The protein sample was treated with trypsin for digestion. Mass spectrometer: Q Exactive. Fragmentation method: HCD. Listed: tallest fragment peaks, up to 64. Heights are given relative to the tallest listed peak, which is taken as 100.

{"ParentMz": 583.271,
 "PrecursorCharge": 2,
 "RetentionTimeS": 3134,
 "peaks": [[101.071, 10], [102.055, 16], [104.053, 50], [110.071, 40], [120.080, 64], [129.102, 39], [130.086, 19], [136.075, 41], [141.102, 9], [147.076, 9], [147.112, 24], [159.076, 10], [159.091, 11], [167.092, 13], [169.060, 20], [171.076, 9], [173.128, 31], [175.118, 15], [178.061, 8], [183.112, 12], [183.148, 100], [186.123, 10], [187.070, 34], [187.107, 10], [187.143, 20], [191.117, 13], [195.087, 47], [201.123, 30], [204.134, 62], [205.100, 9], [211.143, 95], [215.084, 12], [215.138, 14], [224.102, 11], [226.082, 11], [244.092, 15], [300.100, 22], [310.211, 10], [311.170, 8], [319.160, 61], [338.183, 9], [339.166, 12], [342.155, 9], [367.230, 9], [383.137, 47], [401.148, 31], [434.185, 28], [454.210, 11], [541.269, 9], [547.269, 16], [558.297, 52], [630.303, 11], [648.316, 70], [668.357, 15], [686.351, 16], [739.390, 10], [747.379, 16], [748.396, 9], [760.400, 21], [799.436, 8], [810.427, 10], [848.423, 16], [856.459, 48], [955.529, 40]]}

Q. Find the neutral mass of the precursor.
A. Neutral mass = 2 × (m/z − 1.00728) = 1164.527 Da.

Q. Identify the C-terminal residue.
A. Lysine (K)

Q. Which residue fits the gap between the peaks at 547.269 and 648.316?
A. Here the gap is 101.047, a match for threonine (T) with its residue mass of 101.048.

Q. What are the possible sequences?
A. EGMTVTLDN[Deamidated]GK
Match probability: 99%

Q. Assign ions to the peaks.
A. 147.112 y1 | 204.134 y2 | 319.160 y3 | 434.185 y4 | 547.269 y5 | 648.316 y6 | 747.379 y7 | 848.423 y8 | 187.070 b2 | 129.102 y1-H2O | 130.086 y1-NH3 | 186.123 y2-H2O | 187.107 y2-NH3 | 630.303 y6-H2O | 169.060 b2-H2O | 300.100 b3-H2O | 401.148 b4-H2O | 102.055 a1 | 159.076 a2 | 104.053 imm(M)